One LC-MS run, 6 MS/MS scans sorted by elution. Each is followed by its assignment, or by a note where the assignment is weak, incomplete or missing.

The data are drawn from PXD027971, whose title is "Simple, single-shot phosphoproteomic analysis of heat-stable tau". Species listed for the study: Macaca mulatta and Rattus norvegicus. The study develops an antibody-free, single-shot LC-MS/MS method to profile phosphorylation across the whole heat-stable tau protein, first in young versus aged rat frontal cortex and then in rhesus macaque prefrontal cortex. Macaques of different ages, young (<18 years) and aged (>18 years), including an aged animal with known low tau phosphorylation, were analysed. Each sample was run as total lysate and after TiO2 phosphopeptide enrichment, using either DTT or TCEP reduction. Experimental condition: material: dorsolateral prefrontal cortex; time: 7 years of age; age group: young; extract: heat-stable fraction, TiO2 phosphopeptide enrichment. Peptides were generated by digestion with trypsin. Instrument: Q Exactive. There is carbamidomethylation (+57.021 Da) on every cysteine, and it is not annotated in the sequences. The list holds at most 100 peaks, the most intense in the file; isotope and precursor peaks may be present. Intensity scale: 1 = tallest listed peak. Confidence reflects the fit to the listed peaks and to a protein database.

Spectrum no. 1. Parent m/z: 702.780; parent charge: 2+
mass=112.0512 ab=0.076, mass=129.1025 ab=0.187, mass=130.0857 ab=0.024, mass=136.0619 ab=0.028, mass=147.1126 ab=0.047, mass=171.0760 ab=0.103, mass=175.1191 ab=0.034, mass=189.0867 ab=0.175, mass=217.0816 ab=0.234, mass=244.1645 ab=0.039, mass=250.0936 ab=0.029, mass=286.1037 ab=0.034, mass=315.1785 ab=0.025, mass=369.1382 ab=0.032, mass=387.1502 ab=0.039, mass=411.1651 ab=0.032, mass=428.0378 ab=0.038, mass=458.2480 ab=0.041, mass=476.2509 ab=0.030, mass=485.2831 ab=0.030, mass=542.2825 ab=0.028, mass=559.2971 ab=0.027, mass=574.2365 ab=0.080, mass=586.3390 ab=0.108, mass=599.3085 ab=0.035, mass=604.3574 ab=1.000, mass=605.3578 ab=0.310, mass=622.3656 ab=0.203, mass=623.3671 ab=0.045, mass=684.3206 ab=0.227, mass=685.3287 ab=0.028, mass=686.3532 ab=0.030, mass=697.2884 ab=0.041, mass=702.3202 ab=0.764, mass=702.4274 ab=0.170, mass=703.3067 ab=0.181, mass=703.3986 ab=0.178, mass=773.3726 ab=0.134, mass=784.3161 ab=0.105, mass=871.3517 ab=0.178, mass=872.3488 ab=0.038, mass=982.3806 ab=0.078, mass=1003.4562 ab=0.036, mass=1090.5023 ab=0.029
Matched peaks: y1-H2O = 129.1025 | y1-NH3 = 130.0857 | y1 = 147.1126 | a2 = 189.0867 | b2 = 217.0816 | y2 = 244.1645 | b3-H2O = 286.1037 | b4-H2O = 387.1502 | y3 = 411.1651 | y5-H3PO4 = 542.2825 | y6-H3PO4 = 599.3085 | y7-H3PO4 = 686.3532 | y6 = 697.2884 | y8-H3PO4 = 773.3726 | y7 = 784.3161 | y8 = 871.3517 | y8 M+1 = 872.3488 | y9-H2O = 982.3806 | y10-H3PO4 = 1003.4562 | y11-H3PO4 = 1090.5023
Peptide: TDSTESSGTQS(ph)PK - 0.95
Elemental formula: C51H86N15O29P; Theoretical neutral mass: 1403.5453 Da; Backbone bonds with an ion: 7 of 12; Measured neutral mass: 1403.545 Da

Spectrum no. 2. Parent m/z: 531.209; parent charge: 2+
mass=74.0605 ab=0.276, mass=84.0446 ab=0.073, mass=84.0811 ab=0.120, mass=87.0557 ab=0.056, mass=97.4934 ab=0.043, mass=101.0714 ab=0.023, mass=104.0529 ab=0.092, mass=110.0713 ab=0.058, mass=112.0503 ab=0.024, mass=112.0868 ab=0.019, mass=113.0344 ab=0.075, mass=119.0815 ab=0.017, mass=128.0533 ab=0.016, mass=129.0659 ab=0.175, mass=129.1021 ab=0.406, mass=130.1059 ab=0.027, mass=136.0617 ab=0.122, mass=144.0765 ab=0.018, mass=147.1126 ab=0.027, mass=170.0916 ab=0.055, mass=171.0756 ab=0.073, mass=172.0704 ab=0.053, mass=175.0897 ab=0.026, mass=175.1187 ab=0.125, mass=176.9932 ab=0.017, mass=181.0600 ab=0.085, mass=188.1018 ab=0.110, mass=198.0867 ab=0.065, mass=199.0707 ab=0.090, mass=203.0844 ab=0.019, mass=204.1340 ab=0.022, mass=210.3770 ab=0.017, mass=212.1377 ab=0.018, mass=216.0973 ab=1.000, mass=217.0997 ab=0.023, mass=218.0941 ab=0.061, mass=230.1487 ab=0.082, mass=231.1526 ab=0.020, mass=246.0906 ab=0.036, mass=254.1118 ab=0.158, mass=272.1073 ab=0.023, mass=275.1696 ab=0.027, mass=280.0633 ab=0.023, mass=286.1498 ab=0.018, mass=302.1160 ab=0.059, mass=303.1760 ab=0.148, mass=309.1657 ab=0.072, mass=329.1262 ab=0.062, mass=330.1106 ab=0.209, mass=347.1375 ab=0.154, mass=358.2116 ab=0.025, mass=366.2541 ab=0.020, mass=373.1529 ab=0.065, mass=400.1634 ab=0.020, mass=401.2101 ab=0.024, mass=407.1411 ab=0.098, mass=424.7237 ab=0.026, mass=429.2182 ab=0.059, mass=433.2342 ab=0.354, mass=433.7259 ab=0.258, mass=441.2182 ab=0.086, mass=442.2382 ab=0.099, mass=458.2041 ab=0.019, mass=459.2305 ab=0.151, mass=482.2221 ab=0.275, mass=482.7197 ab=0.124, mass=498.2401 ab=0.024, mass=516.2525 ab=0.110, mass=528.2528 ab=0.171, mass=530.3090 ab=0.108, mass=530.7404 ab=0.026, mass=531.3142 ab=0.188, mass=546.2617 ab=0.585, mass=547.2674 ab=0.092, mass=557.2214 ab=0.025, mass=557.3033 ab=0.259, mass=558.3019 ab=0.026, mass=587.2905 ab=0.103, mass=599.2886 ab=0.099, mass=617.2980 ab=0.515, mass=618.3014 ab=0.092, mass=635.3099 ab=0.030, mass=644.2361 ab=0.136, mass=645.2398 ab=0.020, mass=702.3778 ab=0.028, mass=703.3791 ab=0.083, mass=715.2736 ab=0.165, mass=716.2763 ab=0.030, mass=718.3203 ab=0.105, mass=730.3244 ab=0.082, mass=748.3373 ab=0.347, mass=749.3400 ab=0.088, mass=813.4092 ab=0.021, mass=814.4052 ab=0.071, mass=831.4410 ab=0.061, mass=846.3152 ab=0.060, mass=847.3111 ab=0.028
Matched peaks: a1 = 74.0605 | Imm-Q-NH3 = 84.0446 | Imm-N = 87.0557 | Imm-Q = 101.0714 | Imm-M = 104.0529 | Imm-R-NH3 = 112.0868 | internal MA-CO = 175.0897 | y1 = 175.1187 | a2 = 188.1018 | b2-H2O = 198.0867 | b2-NH3 = 199.0707 | internal MA = 203.0844 | b2 = 216.0973 | b2 M+1 = 217.0997 | internal NM-CO = 218.0941 | internal NM = 246.0906 | y2-NH3 = 286.1498 | y2 = 303.1760 | b3-H2O = 329.1262 | b3-NH3 = 330.1106 | b3 = 347.1375 | b4-H2O = 400.1634 | y4-H3PO4 = 459.2305 | prec-H3PO4²⁺ = 482.2221 | prec-H3PO4²⁺ M+1 = 482.7197 | y5-H3PO4 = 546.2617 | y5-H3PO4 M+1 = 547.2674 | y6-H3PO4 = 617.2980 | y6-H3PO4 M+1 = 618.3014 | y5 = 644.2361 | y5 M+1 = 645.2398 | y6 = 715.2736 | y6 M+1 = 716.2763 | y7-H3PO4 = 748.3373 | y7-H3PO4 M+1 = 749.3400 | y7 = 846.3152 | y7 M+1 = 847.3111
Peptide: TNMASSS(ph)QR - 0.50; TNMASS(ph)SQR - 0.45
Same sequence; the site is what is uncertain.
Measured neutral mass: 1060.403 Da

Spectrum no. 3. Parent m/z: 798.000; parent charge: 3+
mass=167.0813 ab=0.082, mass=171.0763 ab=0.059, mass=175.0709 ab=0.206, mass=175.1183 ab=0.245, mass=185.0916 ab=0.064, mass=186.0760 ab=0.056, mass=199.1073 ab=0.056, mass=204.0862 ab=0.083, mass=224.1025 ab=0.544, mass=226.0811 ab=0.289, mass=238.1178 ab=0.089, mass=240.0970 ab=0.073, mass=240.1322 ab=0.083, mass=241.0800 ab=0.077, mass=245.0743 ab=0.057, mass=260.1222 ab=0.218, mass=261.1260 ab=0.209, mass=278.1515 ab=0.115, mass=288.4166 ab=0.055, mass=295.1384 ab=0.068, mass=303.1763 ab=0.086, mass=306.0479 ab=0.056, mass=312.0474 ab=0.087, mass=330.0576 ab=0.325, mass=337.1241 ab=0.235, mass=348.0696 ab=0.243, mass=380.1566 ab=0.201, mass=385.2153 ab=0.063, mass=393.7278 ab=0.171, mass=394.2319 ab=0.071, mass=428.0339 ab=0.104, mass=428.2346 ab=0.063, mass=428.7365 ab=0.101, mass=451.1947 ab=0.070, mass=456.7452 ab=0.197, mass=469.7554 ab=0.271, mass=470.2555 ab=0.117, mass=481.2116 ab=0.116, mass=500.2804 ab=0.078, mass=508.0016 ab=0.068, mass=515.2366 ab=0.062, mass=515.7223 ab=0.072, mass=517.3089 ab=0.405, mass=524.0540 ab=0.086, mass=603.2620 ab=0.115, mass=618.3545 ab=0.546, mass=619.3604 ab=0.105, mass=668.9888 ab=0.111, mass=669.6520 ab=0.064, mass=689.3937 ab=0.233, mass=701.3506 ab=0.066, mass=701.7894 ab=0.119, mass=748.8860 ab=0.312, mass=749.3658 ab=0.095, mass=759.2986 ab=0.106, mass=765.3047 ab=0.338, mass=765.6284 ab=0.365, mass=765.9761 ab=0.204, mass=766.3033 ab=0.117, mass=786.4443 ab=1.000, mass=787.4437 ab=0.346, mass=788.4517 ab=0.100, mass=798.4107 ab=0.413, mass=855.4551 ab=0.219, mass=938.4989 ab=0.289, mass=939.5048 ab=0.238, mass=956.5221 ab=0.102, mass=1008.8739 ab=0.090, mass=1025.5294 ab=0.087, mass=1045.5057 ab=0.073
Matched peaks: b2 = 175.0709 | y1 = 175.1183 | y2 = 303.1763 | y7-NH3²⁺ = 385.2153 | y7²⁺ = 393.7278 | y7²⁺ M+1 = 394.2319 | y8-H3PO4²⁺ = 428.2346 | y4-NH3 = 500.2804 | y4 = 517.3089 | y5 = 618.3545 | y5 M+1 = 619.3604 | y6 = 689.3937 | y7 = 786.4443 | y7 M+1 = 787.4437 | y7 M+2 = 788.4517 | y9-H3PO4 = 956.5221
Peptide: SSS(ph)PGAGGGHSTSTSTS(ph)PATTLQR - 0.30; SSSPGAGGGHSTS(ph)TSTS(ph)PATTLQR - 0.15; SSSPGAGGGHSTSTS(ph)TS(ph)PATTLQR - 0.10; SSSPGAGGGHS(ph)TSTSTS(ph)PATTLQR - 0.10
Same sequence; the site is what is uncertain.
Measured neutral mass: 2390.978 Da

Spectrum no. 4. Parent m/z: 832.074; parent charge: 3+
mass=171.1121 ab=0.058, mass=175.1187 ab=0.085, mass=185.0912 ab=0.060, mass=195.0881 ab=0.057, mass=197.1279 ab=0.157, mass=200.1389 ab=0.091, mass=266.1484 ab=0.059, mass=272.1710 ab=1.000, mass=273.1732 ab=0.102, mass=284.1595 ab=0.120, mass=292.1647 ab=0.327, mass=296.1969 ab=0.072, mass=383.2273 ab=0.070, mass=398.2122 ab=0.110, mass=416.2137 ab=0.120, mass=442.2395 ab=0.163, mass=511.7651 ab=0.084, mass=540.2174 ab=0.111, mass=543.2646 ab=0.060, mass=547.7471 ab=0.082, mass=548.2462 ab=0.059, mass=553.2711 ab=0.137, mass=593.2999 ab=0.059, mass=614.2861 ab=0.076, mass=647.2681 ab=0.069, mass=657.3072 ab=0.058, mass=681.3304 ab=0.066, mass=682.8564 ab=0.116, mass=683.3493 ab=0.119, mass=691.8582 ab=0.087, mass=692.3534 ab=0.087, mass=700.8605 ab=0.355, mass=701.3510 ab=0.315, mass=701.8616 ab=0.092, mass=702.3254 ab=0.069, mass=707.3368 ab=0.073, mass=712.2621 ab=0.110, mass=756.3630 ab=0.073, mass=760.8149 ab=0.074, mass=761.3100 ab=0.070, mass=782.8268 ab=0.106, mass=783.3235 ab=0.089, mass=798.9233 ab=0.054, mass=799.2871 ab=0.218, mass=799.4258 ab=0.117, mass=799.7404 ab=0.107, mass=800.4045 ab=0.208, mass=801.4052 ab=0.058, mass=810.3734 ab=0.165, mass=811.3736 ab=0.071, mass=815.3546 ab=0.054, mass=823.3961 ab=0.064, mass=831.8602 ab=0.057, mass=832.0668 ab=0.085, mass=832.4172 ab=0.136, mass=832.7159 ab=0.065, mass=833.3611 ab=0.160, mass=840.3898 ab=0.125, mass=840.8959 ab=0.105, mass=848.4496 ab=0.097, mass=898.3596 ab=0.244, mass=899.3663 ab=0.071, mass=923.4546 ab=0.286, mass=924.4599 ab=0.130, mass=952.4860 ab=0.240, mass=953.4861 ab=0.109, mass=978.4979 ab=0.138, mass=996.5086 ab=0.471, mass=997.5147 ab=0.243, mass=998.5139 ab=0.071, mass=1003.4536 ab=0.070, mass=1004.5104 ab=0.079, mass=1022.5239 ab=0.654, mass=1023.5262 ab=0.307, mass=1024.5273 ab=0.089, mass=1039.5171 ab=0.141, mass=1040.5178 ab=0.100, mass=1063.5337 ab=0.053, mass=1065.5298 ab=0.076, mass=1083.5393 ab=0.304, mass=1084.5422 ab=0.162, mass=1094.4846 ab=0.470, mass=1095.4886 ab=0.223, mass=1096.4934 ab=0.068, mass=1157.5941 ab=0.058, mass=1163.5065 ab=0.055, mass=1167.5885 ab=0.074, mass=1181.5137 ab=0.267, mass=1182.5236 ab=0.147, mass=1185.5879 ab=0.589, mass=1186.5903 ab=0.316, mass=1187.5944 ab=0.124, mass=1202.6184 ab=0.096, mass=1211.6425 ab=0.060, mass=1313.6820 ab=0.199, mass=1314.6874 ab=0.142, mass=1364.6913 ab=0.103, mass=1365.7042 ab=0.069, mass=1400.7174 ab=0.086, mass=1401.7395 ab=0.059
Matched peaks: y1 = 175.1187 | internal SP = 185.0912 | internal HG = 195.0881 | internal PV = 197.1279 | b2 = 200.1389 | y2 = 272.1710 | y2 M+1 = 273.1732 | b3-NH3 = 284.1595 | internal YK = 292.1647 | internal PVV = 296.1969 | internal SPVV = 383.2273 | b4 = 416.2137 | y4-H3PO4 = 442.2395 | b10²⁺ = 511.7651 | y4 = 540.2174 | y10²⁺ = 547.7471 | y10²⁺ M+1 = 548.2462 | b5 = 553.2711 | b11²⁺ = 593.2999 | y6-H3PO4 = 614.2861 | b7 = 681.3304 | b13-H2O²⁺ = 691.8582 | b13-H2O²⁺ M+1 = 692.3534 | b13²⁺ = 700.8605 | y6 = 712.2621 | b15²⁺ = 798.9233 | b8 = 810.3734 | b8 M+1 = 811.3736 | prec³⁺ = 832.0668 | b16²⁺ = 848.4496 | y8 = 898.3596 | y8 M+1 = 899.3663 | b9 = 923.4546 | b9 M+1 = 924.4599 | y10-H3PO4 = 996.5086 | y10-H3PO4 M+1 = 997.5147 | y10-H3PO4 M+2 = 998.5139 | b10-H2O = 1004.5104 | b10 = 1022.5239 | b10 M+1 = 1023.5262 | b10 M+2 = 1024.5273 | y11-H3PO4 = 1083.5393 | y11-H3PO4 M+1 = 1084.5422 | y10 = 1094.4846 | y10 M+1 = 1095.4886 | y10 M+2 = 1096.4934 | a11 = 1157.5941 | y11-H2O = 1163.5065 | y11 = 1181.5137 | y11 M+1 = 1182.5236 | b11 = 1185.5879 | b11 M+1 = 1186.5903 | b11 M+2 = 1187.5944 | y12-H3PO4 = 1211.6425 | b12 = 1313.6820 | b12 M+1 = 1314.6874 | b13 = 1400.7174
Peptide: AKTDHGAEIVYKSPVVSGDTS(ph)PR - 0.95
Elemental formula: C104H169N30O39P; Theoretical neutral mass: 2493.1901 Da; Backbone bonds with an ion: 16 of 22; Measured neutral mass: 2493.200 Da

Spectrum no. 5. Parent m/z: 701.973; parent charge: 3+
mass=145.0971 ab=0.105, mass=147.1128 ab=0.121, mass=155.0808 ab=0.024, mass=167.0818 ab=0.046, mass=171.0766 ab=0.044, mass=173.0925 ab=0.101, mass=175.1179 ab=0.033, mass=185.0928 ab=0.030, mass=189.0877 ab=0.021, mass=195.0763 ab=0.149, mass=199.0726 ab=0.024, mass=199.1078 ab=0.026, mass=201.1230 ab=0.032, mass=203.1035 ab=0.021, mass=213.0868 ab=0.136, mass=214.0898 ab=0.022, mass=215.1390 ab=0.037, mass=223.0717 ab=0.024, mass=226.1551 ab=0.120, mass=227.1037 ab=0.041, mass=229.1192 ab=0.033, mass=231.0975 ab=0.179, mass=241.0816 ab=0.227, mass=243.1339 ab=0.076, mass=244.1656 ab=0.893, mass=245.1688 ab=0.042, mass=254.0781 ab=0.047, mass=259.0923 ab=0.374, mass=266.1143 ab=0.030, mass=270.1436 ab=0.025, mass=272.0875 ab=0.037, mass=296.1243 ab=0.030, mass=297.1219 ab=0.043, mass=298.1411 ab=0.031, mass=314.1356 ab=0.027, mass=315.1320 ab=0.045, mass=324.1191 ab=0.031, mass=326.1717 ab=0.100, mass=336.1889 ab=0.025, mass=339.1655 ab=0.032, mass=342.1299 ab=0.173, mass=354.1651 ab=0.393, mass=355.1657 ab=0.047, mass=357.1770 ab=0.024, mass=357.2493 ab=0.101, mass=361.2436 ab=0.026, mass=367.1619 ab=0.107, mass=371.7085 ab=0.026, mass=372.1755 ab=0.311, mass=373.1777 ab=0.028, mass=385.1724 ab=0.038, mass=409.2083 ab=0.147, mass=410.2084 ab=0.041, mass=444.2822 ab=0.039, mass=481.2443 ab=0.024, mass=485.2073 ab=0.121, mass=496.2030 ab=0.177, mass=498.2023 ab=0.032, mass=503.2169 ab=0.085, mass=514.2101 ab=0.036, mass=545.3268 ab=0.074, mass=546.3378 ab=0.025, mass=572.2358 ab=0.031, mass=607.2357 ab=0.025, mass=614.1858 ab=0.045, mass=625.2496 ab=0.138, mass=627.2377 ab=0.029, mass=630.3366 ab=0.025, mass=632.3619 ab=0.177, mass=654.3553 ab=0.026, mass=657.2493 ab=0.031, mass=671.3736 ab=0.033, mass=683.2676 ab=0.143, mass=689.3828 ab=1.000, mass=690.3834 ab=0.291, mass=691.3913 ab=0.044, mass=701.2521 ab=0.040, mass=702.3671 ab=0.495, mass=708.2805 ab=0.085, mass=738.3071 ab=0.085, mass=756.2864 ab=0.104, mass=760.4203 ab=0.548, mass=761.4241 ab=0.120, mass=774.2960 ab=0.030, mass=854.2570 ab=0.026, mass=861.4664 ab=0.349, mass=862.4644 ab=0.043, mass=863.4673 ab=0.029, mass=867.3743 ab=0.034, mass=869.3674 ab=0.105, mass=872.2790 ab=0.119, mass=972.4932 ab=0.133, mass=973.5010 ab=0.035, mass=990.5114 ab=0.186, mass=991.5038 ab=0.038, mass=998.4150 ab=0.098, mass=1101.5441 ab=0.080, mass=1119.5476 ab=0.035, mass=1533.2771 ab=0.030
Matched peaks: internal TA-CO = 145.0971 | y1 = 147.1128 | internal TA-H2O = 155.0808 | internal ST-H2O = 171.0766 | internal TA = 173.0925 | internal ST = 189.0877 | internal SL = 201.1230 | internal EL-CO = 215.1390 | y2-H2O = 226.1551 | internal DL = 229.1192 | a2 = 231.0975 | b2-H2O = 241.0816 | internal EL = 243.1339 | y2 = 244.1656 | y2 M+1 = 245.1688 | b2 = 259.0923 | y7-H2O²⁺ = 336.1889 | b3-H2O = 354.1651 | b3-H2O M+1 = 355.1657 | y3 = 357.2493 | y8-H2O²⁺ = 371.7085 | b3 = 372.1755 | b3 M+1 = 373.1777 | y4 = 444.2822 | b4-H2O = 485.2073 | b4 = 503.2169 | y5 = 545.3268 | b5-H2O = 572.2358 | y6 = 632.3619 | y7-H2O = 671.3736 | y7 = 689.3828 | y7 M+1 = 690.3834 | y7 M+2 = 691.3913 | y8 = 760.4203 | y8 M+1 = 761.4241 | b7-H3PO4 = 774.2960 | b7-H2O = 854.2570 | y9 = 861.4664 | y9 M+1 = 862.4644 | y9 M+2 = 863.4673 | b7 = 872.2790 | y10-H2O = 972.4932 | y10-H2O M+1 = 973.5010 | y10 = 990.5114 | y11-H2O = 1101.5441 | y11 = 1119.5476
Peptide: EELMSS(ph)DLEETAGSTSLPK - 0.60; EELMS(ph)SDLEETAGSTSLPK - 0.35
Same sequence; the site is what is uncertain.
Measured neutral mass: 2102.897 Da

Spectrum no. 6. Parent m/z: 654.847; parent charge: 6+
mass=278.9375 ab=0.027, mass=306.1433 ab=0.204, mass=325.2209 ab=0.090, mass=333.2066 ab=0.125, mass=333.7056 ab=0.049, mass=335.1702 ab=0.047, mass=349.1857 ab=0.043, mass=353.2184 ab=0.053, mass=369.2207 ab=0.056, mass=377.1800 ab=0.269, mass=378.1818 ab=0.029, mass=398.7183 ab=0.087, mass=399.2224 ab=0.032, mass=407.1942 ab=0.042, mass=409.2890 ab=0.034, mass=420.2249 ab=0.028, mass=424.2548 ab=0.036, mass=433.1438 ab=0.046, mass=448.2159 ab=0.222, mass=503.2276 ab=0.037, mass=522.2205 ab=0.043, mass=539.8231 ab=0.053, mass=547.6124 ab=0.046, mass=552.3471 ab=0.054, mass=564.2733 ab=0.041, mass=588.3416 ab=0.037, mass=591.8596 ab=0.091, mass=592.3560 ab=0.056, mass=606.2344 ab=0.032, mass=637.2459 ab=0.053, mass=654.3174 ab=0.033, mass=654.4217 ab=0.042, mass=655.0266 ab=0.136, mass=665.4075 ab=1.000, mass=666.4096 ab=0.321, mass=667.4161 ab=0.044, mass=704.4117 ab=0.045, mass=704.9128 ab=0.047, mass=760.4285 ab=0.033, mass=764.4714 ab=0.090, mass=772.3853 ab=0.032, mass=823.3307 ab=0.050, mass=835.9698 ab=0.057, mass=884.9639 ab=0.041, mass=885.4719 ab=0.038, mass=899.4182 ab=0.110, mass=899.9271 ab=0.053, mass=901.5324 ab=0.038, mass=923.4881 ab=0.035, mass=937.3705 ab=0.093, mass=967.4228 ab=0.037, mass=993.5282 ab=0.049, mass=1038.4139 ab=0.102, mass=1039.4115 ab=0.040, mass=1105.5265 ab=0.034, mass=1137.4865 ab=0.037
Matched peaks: b3 = 306.1433 | internal PVK = 325.2209 | y6²⁺ = 333.2066 | y6²⁺ M+1 = 333.7056 | a4 = 349.1857 | internal PAAL = 353.2184 | y3 = 369.2207 | b4 = 377.1800 | b4 M+1 = 378.1818 | a5 = 420.2249 | internal PAALA = 424.2548 | b5 = 448.2159 | internal PAALAK = 552.3471 | y11²⁺ = 591.8596 | y11²⁺ M+1 = 592.3560 | y6 = 665.4075 | y6 M+1 = 666.4096 | y6 M+2 = 667.4161 | y14²⁺ = 704.4117 | y14²⁺ M+1 = 704.9128 | b8 = 760.4285 | y7 = 764.4714 | y17-H3PO4²⁺ = 835.9698 | y17²⁺ = 884.9639 | y17²⁺ M+1 = 885.4719 | y8 = 901.5324
Peptide: (pyro)-QPPAALAKPPGTPPSLGTS(ph)PVKPPS(ph)PGAPALHVPAKPPR - 0.35; (pyro)-QPPAALAKPPGT(ph)PPSLGTSPVKPPS(ph)PGAPALHVPAKPPR - 0.35; (pyro)-QPPAALAKPPGTPPS(ph)LGTSPVKPPS(ph)PGAPALHVPAKPPR - 0.10
Same sequence; the site is what is uncertain.
Organism: Macaca mulatta; Measured neutral mass: 3923.038 Da